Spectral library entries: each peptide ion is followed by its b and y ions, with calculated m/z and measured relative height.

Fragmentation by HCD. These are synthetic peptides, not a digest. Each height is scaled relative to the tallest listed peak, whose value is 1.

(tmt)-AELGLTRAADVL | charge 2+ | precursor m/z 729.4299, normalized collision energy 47
1157.652 (0.030) = y11
1028.610 (0.060) = y10
915.526 (0.120) = y9
814.487 (0.160) = b6
745.420 (0.030) = y7
713.440 (0.590) = b5
644.373 (0.060) = y6
614.348 (0.160) = b10^2
600.355 (1.000) = b4
556.835 (0.040) = b9^2
543.334 (0.320) = b3
485.798 (0.110) = b7^2
430.250 (0.690) = b2
301.207 (0.400) = b1
231.170 (0.130) = y2
132.102 (0.050) = y1

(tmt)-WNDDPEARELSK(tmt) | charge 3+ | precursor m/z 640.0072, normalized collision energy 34
986.442 (0.030) = b6
760.346 (0.410) = b4
705.434 (0.030) = y4
645.319 (0.100) = b3
637.351 (0.060) = y9^2
579.838 (1.000) = y8^2
576.392 (0.040) = y3
530.292 (0.020) = b2
466.790 (0.280) = y6^2
463.308 (0.060) = y2
416.250 (0.030) = b1
376.276 (0.030) = y1

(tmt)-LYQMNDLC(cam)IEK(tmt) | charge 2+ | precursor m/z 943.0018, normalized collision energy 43
1267.601 (0.020) = b8
1251.627 (0.010) = y8
1120.587 (0.020) = y7
1107.571 (0.030) = b7
1006.544 (0.020) = y6
994.487 (0.250) = b6
891.517 (0.080) = y5
879.460 (0.060) = b5
778.433 (0.100) = y4
765.417 (0.070) = b4
634.376 (0.400) = b3
618.402 (0.100) = y3
506.318 (0.500) = b2
505.318 (0.290) = y2
376.276 (0.500) = y1
343.254 (1.000) = b1

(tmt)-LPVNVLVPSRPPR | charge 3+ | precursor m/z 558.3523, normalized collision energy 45
1233.743 (0.020) = y11
1134.674 (0.040) = y10
1020.631 (0.030) = y9
921.563 (0.070) = y8
865.571 (0.070) = b6
808.479 (0.100) = y7
752.487 (0.320) = b5
709.410 (0.330) = y6
665.901 (0.110) = y12^2
653.418 (1.000) = b4
617.375 (0.030) = y11^2
612.358 (0.020) = y5
567.841 (0.030) = y10^2
539.375 (0.330) = b3
525.326 (0.030) = y4
404.743 (0.040) = y7^2
369.224 (0.300) = y3
355.209 (0.160) = y6^2
343.254 (0.740) = b1
272.172 (0.030) = y2
175.119 (0.260) = y1

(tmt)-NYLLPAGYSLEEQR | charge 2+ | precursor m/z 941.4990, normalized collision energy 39
1538.785 (0.070) = y13
1375.722 (0.110) = y12
1262.638 (0.250) = y11
1208.651 (0.040) = b9
1149.553 (0.800) = y10
1052.501 (0.080) = y9
981.464 (0.040) = y8
958.556 (0.070) = b7
924.442 (0.040) = y7
901.534 (0.030) = b6
761.379 (0.060) = y6
733.445 (0.680) = b4
674.347 (0.050) = y5
620.361 (1.000) = b3
507.276 (0.920) = b2
432.220 (0.160) = y3
344.213 (0.700) = b1
303.178 (0.380) = y2
175.119 (0.250) = y1

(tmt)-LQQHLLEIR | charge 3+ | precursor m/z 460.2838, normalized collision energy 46
780.473 (0.040) = y6
736.430 (0.030) = b4
643.414 (0.220) = y5
599.371 (0.480) = b3
530.330 (0.270) = y4
471.313 (1.000) = b2
417.246 (0.090) = y3
368.719 (0.050) = b4^2
343.254 (0.920) = b1
288.203 (0.680) = y2
175.119 (0.580) = y1

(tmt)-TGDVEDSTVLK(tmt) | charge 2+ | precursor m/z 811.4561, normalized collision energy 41
1291.694 (0.020) = y10
1246.636 (0.030) = b10
1133.552 (0.070) = b9
1119.646 (0.040) = y8
1034.484 (0.150) = b8
1020.577 (0.040) = y7
933.436 (0.150) = b7
891.535 (0.060) = y6
846.404 (0.450) = b6
776.508 (0.170) = y5
731.377 (0.160) = b5
689.476 (0.060) = y4
602.335 (0.160) = b4
588.428 (0.110) = y3
503.266 (1.000) = b3
489.360 (0.320) = y2
388.239 (0.070) = b2
376.276 (0.450) = y1
331.218 (0.160) = b1

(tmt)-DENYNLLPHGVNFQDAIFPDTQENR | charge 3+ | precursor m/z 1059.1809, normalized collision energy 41
1305.607 (0.020) = y11
1190.580 (0.120) = y10
1119.543 (0.040) = y9
1091.557 (0.290) = b7
1006.459 (0.100) = y8
993.481 (0.020) = b15^2
978.473 (0.540) = b6
865.389 (1.000) = b5
859.390 (0.190) = y7
762.338 (0.040) = y6
751.346 (0.340) = b4
741.383 (0.020) = b11^2
691.849 (0.050) = b10^2
663.338 (0.030) = b9^2
653.307 (0.020) = y11^2
647.311 (0.520) = y5
588.283 (0.380) = b3
546.263 (0.050) = y4
474.240 (0.170) = b2
345.197 (0.200) = b1
289.162 (0.180) = y2
175.119 (0.170) = y1

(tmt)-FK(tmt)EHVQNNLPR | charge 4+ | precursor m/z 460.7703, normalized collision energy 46
863.539 (0.030) = b3
840.469 (0.020) = y7
741.400 (0.090) = y6
734.497 (0.030) = b2
613.342 (0.140) = y5
550.337 (0.030) = b5^2
500.803 (0.420) = b4^2
499.299 (0.110) = y4
432.273 (1.000) = b3^2
385.256 (0.080) = y3
377.239 (0.130) = b1
367.752 (0.260) = b2^2
334.204 (0.040) = b4^3
272.172 (0.380) = y2
193.132 (0.020) = y3^2
175.119 (0.310) = y1
136.589 (0.010) = y2^2

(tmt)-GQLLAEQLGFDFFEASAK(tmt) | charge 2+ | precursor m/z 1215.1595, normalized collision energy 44
1401.758 (0.030) = b11
1347.678 (0.020) = y10
1290.657 (0.010) = y9
1143.588 (0.020) = y8
1139.662 (0.040) = b9
1082.641 (0.050) = b8
1028.561 (0.070) = y7
969.557 (0.210) = b7
881.493 (0.050) = y6
841.498 (0.300) = b6
734.425 (0.070) = y5
712.456 (0.370) = b5
641.418 (0.620) = b4
605.382 (0.150) = y4
534.345 (0.170) = y3
528.334 (0.790) = b3
447.313 (0.160) = y2
415.250 (1.000) = b2
376.276 (0.280) = y1
287.192 (0.320) = b1

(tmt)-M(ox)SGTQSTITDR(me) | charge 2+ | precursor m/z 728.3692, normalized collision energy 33
1267.604 (0.190) = b10
1079.533 (0.210) = y10
1051.529 (0.050) = b8
992.501 (0.160) = y9
938.445 (0.050) = b7
935.479 (0.040) = y8
837.397 (0.030) = b6
834.432 (0.040) = y7
750.365 (0.030) = b5
706.373 (0.230) = y6
622.307 (0.040) = b4
521.259 (0.030) = b3
518.293 (0.030) = y4
464.238 (0.040) = b2
405.209 (0.050) = y3
377.206 (0.190) = b1
304.162 (0.040) = y2
189.135 (1.000) = y1